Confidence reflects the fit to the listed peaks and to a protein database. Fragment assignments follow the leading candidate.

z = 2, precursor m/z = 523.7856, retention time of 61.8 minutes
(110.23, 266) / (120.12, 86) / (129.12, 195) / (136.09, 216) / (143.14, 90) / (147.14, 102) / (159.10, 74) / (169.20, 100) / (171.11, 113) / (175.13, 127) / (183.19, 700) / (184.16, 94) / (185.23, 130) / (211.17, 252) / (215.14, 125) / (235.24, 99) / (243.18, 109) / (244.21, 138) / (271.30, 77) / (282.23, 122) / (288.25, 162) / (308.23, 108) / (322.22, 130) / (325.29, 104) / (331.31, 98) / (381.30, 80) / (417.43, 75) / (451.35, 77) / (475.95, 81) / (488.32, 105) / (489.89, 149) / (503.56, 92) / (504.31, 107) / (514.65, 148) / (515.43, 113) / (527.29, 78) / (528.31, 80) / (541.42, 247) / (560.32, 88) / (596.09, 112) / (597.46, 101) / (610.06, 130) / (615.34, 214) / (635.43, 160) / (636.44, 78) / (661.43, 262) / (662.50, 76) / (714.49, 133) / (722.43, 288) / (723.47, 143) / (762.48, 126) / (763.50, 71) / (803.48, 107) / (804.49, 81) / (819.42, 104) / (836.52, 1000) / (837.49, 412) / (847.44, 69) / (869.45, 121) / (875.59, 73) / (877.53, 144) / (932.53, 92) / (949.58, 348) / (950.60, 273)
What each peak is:
- 175.13: y1 +R
- 288.25: y2 +L
- 417.43: y3 +E
- 488.32: y4 +A
- 635.43: y5 +F
- 722.43: y6 +S
- 836.52: y7 +N
- 949.58: y8 +L
- 211.17: b2 +PL
- 325.29: b3 +N
- 271.30: y2-17
- 819.42: y7-17
- 932.53: y8-17
- 308.23: b3-17
- 541.42: b5-18
- 183.19: a2
- 120.12: immonium F
- 636.44: y5+i
- 723.47: y6+i
- 837.49: y7+i
Matches: {"PLNSFAELR": 0.99}
Modifications: none
Chemical formula: C47H75N13O14
Theoretical neutral mass: 1045.5556 Da
Precursor mass error: +1.0 ppm
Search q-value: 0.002
Observed mass: 1045.557 Da
Order not shown by the fragments: none

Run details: Enzyme: trypsin. Spectra from Orbitrap Fusion, fragmentation method HCD. Fragments were measured at unit resolution, so match them within 0.5 m/z.